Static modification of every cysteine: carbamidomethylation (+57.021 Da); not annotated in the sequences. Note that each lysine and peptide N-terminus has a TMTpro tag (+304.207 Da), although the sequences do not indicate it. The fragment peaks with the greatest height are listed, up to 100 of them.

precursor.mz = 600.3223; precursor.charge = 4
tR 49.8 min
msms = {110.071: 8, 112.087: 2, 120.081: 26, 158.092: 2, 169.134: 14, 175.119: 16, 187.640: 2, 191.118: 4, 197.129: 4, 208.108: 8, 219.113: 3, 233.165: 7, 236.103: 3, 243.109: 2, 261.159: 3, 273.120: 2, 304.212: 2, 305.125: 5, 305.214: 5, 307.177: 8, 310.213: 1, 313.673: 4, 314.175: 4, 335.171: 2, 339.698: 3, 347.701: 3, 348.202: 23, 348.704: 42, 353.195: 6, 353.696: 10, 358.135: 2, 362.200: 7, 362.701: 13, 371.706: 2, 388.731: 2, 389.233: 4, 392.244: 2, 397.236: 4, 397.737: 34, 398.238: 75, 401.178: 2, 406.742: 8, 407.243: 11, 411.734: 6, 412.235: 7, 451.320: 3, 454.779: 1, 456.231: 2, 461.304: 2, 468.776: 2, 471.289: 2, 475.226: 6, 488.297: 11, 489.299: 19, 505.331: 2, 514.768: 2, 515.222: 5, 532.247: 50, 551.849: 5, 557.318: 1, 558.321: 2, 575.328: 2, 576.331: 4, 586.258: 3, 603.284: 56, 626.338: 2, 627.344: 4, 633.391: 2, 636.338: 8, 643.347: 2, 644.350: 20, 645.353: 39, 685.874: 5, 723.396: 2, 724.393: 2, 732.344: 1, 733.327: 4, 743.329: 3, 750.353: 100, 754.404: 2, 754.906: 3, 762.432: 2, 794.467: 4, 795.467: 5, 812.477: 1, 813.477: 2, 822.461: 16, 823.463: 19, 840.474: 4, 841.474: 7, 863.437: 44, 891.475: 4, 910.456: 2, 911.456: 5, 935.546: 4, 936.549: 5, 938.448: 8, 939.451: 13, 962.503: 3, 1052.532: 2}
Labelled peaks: imm. H (110.07), imm. R-NH3 (112.09), y1-NH3 (158.09), y1 (175.12), tag ion (305.21), b1 (392.24), b2 (505.33), b6^2 (514.77), b3 (633.39), y11^2 (636.34), y12^2 (685.87), y13^2 (754.40), y13^2 13C (754.91), b4 (762.43), b5 (891.48)
Top candidate: SLQEEHVAVAQLREEAER (0.90)
Elemental formula: C95[13C]7H169N29[15N]2O35 | Error: +1.2 ppm | Share of listed intensity explained: 7% | From protein: Plectin (PLEC, Q15149) | Precursor neutral mass: 2397.260 Da

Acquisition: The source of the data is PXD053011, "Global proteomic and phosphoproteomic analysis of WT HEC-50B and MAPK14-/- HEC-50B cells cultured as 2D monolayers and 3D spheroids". The sample was prepared from Homo sapiens. Conditions of this sample: strain: HEC-50B; material: cells; time: 12 days culture; extract: phosphopeptides (Fe-NTA enrichment); mixed conditions: wild type and MAPK14 knockout, 2D monolayer and 3D spheroid; fraction: 2. Cleaved with trypsin. The mass spectrometer used was Orbitrap Exploris 480, with HCD as the fragmentation method.